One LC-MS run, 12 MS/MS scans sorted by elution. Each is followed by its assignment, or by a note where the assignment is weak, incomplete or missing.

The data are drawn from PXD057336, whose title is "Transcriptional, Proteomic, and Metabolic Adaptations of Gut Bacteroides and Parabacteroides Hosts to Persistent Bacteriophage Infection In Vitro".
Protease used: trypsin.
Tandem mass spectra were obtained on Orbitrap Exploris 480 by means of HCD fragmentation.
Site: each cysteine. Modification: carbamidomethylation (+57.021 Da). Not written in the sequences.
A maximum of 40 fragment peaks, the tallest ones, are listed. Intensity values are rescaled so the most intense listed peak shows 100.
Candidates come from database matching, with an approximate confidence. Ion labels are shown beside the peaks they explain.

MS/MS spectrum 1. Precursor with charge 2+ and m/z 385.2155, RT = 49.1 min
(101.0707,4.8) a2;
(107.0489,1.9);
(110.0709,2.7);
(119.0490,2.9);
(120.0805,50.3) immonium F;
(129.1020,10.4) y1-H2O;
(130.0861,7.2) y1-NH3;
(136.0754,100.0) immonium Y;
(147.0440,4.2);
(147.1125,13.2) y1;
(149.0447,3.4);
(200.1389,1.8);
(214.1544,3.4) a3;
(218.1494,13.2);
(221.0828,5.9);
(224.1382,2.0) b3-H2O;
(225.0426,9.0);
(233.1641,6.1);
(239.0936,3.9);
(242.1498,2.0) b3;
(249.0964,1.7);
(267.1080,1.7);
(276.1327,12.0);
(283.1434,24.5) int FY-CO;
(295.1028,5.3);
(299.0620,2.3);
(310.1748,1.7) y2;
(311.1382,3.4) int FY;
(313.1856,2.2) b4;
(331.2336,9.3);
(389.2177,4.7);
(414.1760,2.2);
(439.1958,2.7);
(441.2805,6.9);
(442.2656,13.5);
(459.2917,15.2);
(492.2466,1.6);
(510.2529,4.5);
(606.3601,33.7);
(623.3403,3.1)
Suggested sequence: GALAFYK [unlikely]

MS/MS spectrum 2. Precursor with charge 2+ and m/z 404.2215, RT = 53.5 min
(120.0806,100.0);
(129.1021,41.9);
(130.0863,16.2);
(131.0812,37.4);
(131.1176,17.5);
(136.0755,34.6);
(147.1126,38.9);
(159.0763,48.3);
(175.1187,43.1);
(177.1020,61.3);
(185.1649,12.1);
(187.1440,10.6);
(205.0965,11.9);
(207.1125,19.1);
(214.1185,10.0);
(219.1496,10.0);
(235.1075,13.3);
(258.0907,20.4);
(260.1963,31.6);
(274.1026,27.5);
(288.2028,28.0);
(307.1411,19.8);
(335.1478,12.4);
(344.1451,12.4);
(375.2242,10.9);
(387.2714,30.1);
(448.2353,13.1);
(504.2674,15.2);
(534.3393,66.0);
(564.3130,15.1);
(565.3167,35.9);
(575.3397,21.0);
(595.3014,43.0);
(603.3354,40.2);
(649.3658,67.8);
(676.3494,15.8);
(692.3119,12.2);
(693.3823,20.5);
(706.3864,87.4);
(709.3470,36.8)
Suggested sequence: no confident match

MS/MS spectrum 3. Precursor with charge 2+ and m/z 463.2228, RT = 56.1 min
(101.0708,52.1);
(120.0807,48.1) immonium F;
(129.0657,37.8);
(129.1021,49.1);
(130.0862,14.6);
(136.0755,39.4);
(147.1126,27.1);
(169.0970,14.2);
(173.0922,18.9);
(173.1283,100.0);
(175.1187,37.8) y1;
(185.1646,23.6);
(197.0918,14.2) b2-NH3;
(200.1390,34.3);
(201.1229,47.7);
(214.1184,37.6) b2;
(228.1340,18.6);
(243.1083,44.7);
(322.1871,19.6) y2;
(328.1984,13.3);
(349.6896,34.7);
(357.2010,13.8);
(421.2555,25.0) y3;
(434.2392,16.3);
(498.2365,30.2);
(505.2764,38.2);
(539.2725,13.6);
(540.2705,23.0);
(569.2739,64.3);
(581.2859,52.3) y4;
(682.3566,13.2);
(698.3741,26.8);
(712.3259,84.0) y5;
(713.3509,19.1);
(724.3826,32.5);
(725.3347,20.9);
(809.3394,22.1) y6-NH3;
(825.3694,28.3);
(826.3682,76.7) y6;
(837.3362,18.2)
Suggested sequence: VNMCVFR [confident]
PTMs: only the fixed ones
Calculated mass: 924.4310 Da
Bonds covered: 6 of 6
Order not fixed by the main ion series: none

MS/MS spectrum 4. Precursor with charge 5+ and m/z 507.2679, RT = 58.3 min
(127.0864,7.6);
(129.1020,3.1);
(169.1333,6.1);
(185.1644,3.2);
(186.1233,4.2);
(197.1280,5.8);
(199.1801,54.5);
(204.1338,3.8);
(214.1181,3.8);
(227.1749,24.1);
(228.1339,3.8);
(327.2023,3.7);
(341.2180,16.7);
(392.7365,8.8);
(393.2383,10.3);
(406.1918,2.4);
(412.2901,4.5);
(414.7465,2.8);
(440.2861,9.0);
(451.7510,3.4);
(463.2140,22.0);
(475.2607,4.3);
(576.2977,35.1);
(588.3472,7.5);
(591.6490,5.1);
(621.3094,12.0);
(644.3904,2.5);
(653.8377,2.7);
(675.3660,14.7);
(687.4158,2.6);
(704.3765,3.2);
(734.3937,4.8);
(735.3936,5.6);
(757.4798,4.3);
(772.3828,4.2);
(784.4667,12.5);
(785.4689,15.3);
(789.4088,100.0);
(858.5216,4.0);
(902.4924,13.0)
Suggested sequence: unidentified
Some peaks fit a peptide that may have been co-isolated: AHAVANGLPVISVNR (3+, m/z 506.62): y4 475.2607, y5 588.3472, b7 621.3094, y6 687.4158, b8 734.3937, y7 784.4667

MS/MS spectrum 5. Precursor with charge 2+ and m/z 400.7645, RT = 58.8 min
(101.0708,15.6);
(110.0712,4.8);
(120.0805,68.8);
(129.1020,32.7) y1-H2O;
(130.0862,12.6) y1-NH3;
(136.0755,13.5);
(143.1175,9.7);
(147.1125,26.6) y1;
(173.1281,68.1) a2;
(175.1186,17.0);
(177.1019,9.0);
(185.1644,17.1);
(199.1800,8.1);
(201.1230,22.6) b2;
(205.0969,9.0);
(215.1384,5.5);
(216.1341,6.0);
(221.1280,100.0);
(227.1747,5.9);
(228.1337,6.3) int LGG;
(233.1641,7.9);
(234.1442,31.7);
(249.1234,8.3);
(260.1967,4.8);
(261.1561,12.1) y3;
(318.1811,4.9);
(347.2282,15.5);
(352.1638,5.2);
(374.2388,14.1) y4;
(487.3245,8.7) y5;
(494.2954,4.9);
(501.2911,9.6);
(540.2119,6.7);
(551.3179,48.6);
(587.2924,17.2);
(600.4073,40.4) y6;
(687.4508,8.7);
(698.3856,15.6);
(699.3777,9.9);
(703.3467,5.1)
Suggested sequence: TVLILGGK [probable]
PTMs: none
Calculated mass: 799.5167 Da
Bonds covered: 5 of 7
Order not fixed by the main ion series: T1-V2
Probable co-eluting peptide: TFGFISK (2+, m/z 400.22): y2 234.1442, b2 249.1234, y3 347.2282, y4 494.2954, y5 551.3179, y6 698.3856

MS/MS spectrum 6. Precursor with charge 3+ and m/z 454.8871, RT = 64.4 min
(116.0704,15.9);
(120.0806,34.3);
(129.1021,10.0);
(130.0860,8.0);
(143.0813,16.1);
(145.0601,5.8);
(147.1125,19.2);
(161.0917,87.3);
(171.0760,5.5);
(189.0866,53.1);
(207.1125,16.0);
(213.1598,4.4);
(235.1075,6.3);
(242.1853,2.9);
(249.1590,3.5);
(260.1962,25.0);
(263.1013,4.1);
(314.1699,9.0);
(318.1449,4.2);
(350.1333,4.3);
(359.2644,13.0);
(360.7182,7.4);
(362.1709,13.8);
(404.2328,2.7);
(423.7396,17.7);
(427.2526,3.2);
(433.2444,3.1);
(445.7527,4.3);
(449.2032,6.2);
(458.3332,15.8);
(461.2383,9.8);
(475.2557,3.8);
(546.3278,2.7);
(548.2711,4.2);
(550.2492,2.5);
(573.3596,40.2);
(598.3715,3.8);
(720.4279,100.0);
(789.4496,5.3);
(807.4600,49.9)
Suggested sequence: not identified
Some peaks fit a peptide that may have been co-isolated: TSFDVVLK (2+, m/z 454.76): y1 147.1125, b2 189.0866, y2 260.1962, y3 359.2644, y4 458.3332, b5 550.2492, y5 573.3596, y6 720.4279, y7 807.4600

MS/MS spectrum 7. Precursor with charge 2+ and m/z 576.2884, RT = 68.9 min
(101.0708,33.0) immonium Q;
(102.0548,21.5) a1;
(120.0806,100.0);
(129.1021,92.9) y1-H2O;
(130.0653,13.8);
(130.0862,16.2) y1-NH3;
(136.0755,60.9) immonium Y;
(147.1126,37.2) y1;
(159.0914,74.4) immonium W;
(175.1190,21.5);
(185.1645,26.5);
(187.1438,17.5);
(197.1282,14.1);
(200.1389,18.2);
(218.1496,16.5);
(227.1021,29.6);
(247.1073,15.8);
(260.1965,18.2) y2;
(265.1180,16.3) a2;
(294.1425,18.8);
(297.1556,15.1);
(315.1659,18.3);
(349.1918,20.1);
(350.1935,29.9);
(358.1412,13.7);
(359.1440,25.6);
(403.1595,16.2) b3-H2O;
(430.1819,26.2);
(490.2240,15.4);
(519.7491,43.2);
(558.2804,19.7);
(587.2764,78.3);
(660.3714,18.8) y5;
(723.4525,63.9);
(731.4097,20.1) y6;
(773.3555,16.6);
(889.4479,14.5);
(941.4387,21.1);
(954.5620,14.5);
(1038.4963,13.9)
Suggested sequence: EYQAWVDIK [probable]
PTMs: none
Calculated mass: 1150.5659 Da
Bonds covered: 4 of 8
Order not fixed by the main ion series: E1-Q3, W5-D7

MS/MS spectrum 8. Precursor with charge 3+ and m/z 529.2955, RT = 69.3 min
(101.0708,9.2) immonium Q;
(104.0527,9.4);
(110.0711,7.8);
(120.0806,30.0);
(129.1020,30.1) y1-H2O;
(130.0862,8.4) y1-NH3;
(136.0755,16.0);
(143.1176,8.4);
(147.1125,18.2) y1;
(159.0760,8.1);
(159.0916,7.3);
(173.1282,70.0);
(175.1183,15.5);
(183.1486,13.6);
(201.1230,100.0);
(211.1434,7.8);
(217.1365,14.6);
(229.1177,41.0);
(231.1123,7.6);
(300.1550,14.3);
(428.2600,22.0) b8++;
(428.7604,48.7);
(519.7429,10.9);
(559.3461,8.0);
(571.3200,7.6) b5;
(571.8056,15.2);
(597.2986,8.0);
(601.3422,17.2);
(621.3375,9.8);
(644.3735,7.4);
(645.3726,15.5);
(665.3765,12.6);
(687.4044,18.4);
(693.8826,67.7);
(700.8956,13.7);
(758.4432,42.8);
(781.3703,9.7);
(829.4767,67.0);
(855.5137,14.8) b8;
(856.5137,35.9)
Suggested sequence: TARLEVKGEVNQNK [possible]

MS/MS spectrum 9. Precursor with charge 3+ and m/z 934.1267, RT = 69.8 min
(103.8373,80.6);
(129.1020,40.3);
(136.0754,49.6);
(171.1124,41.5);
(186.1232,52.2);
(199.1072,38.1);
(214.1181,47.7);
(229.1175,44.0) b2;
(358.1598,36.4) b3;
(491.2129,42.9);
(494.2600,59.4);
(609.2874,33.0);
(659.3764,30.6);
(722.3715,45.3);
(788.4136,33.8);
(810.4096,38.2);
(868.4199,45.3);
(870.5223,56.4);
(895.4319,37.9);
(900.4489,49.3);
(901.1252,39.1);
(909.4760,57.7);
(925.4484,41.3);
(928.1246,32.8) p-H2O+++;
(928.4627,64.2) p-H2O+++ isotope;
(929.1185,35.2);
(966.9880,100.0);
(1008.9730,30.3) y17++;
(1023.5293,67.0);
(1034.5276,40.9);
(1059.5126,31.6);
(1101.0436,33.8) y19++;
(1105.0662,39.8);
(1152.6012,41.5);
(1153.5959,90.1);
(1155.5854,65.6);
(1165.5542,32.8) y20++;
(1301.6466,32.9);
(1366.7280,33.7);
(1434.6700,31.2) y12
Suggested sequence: VEELEAINNPEKPEEGSHFIEFSR [probable]
PTMs: none
Calculated mass: 2799.3352 Da
Bonds covered: 6 of 23
Order not fixed by the main ion series: V1-E2, A6-I7, N8-K12, P13-R24

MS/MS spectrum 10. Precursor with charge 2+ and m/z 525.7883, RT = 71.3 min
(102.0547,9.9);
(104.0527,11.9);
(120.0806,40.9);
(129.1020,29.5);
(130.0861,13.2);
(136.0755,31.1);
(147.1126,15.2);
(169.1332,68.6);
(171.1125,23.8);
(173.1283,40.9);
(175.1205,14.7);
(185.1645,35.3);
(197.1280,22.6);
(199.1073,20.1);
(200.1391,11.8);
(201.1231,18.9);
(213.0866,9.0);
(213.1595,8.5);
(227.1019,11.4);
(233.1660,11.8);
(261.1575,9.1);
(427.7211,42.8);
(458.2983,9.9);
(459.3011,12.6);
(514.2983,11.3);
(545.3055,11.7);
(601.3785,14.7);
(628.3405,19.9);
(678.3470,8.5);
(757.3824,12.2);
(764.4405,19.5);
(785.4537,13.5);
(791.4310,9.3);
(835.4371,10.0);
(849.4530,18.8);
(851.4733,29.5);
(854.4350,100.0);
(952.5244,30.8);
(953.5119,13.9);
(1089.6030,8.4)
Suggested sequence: unidentified

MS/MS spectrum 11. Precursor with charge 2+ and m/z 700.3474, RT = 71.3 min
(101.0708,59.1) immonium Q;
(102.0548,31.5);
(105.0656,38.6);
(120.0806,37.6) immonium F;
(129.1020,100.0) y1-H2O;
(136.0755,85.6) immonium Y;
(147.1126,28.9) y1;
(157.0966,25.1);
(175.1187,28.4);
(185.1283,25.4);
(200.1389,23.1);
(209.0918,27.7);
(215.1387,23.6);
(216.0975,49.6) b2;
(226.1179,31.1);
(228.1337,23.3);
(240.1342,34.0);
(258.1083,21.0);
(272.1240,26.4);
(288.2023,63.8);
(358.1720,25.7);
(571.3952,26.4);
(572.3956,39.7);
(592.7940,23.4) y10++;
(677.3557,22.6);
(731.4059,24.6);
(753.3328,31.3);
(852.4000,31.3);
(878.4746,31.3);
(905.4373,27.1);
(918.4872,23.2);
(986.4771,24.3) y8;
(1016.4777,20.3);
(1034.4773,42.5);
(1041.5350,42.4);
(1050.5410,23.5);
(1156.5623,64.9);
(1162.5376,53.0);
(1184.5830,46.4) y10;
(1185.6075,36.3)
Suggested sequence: SQPTYSIVDFDK [possible]

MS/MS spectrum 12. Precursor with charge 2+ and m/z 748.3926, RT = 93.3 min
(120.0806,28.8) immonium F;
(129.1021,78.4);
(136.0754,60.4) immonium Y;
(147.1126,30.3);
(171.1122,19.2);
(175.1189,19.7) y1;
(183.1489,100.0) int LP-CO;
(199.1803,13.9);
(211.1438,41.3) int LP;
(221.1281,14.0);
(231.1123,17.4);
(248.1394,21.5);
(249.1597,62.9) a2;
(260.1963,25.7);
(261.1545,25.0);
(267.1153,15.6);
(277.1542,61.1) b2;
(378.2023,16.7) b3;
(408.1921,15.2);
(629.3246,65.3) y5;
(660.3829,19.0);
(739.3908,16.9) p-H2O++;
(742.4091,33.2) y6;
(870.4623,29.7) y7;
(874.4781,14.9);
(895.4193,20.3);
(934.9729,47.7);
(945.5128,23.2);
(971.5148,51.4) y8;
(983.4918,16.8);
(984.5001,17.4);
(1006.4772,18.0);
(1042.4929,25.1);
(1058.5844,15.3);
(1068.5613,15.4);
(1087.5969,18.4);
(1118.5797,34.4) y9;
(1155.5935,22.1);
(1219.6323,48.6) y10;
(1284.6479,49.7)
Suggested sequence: YLTFTQLPEVER [possible] or YLTFTQLPDIER [unlikely]
Different peptides fit this precursor.